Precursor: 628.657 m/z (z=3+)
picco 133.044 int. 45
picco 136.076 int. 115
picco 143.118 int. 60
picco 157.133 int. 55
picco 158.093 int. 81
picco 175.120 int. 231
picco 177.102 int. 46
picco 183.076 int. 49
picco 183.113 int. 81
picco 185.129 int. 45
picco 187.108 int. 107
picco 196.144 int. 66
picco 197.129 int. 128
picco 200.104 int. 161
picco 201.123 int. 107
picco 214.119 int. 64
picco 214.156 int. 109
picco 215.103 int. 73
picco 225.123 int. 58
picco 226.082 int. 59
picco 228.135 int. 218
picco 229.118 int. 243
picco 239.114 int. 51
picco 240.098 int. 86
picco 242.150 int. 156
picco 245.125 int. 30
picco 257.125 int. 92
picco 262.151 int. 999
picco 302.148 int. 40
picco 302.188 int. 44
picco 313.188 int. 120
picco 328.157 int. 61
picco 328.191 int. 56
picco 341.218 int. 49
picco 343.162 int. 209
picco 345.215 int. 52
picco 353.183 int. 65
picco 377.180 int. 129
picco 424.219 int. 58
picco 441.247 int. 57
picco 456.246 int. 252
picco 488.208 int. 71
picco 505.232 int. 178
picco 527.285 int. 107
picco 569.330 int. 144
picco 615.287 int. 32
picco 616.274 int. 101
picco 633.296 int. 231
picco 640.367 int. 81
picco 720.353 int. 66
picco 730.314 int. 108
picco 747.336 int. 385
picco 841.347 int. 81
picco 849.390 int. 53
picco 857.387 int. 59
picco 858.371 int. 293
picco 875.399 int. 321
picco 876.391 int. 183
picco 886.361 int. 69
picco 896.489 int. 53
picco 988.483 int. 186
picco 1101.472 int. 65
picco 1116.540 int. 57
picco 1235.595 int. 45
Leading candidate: IDVQLAQQLQNQQDSR
Estimated probability: 99%
Chemical formula: C77H130N26O29; Monoisotopic mass: 1882.9497 Da; Cleavages seen: 14 of 15; Measured neutral mass: 1882.949 Da
Peaks accounted for: 175.120 is y1, 262.151 is y2, 377.180 is y3, 505.232 is y4, 633.296 is y5, 747.336 is y6, 875.399 is y7, 988.483 is y8, 1116.540 is y9, 229.118 is b2, 328.191 is b3, 456.246 is b4, 569.330 is b5, 640.367 is b6, 896.489 is b8, 158.093 is y1-NH3, 245.125 is y2-NH3, 488.208 is y4-NH3, 615.287 is y5-H2O, 616.274 is y5-NH3, 730.314 is y6-NH3, 857.387 is y7-H2O, 858.371 is y7-NH3, 201.123 is a2, 157.133 is int LA-CO, 185.129 is int LA, 187.108 is int DV-CO, 200.104 is int AQ, 214.156 is int QL-CO, 215.103 is int DV, 228.135 is int VQ, 242.150 is int QL, 257.125 is int QQ, 313.188 is int QLA, 341.218 is int VQL, 343.162 is int DVQ, 441.247 is int QLAQ

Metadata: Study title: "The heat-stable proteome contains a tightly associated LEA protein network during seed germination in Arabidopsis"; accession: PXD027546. The sample was prepared from Arabidopsis thaliana. The proteins were cleaved with trypsin. Setup: Q Exactive HF, HCD.